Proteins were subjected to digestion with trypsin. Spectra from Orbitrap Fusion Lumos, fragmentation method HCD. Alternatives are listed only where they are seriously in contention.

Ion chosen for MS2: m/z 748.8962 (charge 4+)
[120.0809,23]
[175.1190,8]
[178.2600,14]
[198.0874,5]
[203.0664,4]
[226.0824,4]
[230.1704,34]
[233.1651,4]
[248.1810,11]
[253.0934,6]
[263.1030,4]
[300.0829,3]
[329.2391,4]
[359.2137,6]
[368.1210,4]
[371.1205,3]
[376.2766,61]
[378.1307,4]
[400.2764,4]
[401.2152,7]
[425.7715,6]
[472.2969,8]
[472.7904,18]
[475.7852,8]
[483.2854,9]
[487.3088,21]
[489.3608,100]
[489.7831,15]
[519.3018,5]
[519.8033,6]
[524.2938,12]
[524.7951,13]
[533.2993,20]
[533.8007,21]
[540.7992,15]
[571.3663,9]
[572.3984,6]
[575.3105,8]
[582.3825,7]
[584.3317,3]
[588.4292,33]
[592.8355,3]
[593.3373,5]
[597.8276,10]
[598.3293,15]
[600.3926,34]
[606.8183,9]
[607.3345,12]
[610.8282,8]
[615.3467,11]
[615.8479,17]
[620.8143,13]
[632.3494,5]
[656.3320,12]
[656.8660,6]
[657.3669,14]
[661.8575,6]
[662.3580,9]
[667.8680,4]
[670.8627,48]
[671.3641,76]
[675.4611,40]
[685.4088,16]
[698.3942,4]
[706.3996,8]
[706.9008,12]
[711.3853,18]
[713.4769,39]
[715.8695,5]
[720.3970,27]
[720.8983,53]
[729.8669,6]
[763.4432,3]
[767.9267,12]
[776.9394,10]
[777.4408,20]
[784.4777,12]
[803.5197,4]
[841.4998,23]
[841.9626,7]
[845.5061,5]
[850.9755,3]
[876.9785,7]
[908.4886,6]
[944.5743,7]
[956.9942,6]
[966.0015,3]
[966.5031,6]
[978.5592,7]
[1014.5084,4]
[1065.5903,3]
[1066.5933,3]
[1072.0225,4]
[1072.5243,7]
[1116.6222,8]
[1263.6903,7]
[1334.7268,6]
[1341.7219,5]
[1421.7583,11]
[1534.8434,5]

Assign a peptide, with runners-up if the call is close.
1) [TMT6plex]-VASILHDDC[Carbamidomethyl]AFLSAFGDVSK[TMT6plex]PER (99%)

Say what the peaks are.
120.08: immonium F
175.12: y1
230.17: tag ion
329.24: b1
368.12: int HDD
400.28: b2
401.22: y3
425.77: b6^2+
472.79: y6^2+
483.29: b7^2+
487.31: b3
540.80: b8^2+
572.40: a4
582.38: b4-18
600.39: b4
620.81: b9^2+
632.35: y9^2+
656.33: b10^2+
667.87: y10^2+
711.39: y11^2+
713.48: b5
729.87: b11^2+
767.93: y12^2+
845.51: y5
876.98: y14^2+
944.57: y6
956.99: y15^2+
1014.51: y16^2+
1072.02: y17^2+
1072.52: y17^2+ 13C
1116.62: y8
1263.69: y9
1334.73: y10
1421.76: y11
1534.84: y12
Looks chimeric with: [TMT6plex]-EIVNVGHSFQVLFDDSGNQSVLK[TMT6plex] [z=4] - y1 376.28, b2 472.30, y2 489.36, b3 571.37, y3 588.43, y4 675.46, b4 685.41, b5 784.48, y5 803.52, b6 841.50, b7 978.56, b8 1065.59